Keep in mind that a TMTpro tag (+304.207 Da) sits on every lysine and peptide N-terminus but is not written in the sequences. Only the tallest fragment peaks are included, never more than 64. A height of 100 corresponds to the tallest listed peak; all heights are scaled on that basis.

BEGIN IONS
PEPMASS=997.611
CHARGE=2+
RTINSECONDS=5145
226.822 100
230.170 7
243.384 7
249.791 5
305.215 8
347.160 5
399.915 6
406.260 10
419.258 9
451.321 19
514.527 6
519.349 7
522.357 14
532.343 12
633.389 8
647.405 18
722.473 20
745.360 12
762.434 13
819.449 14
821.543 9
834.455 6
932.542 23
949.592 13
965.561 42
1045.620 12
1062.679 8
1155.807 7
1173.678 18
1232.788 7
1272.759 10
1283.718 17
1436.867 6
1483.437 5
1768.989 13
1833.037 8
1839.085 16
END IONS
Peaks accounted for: 451.321 is y1 +K, 522.357 is y2 +A, 722.473 is y4 +SL, 821.543 is y5 +V, 949.592 is y6 +Q, 1062.679 is y7 +L, 1232.788 is y9 +GL, 419.258 is b1 +N, 532.343 is b2 +L, 633.389 is b3 +T, 762.434 is b4 +E, 819.449 is b5 +G, 932.542 is b6 +L, 1045.620 is b7 +L, 1173.678 is b8 +Q, 1272.759 is b9 +V, 305.215 is cleaved tag
Proposed sequence: NLTEGLLQVSLAK (99%)
PTMs: only the fixed ones | Formula: C77[13C]14H158N18[15N]4O26 | Monoisotopic mass: 1993.2069 Da | Explained intensity: 41% | Species: Bdellovibrio bacteriovorus

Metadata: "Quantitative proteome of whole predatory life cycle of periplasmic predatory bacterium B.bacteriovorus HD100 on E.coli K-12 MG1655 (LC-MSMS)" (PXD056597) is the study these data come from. The sample was obtained from Bdellovibrio bacteriovorus HD100. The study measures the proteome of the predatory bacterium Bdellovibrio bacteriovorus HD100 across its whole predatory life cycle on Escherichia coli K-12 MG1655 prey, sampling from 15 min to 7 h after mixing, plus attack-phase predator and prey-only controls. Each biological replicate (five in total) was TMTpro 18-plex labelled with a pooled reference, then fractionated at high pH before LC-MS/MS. Sample conditions: strain: HD100 and K-12 MG1655; material: cell pellet; genotype: wild type; medium: Ca/HEPES buffer. The digestion used trypsin. Data acquired on Orbitrap Fusion Lumos.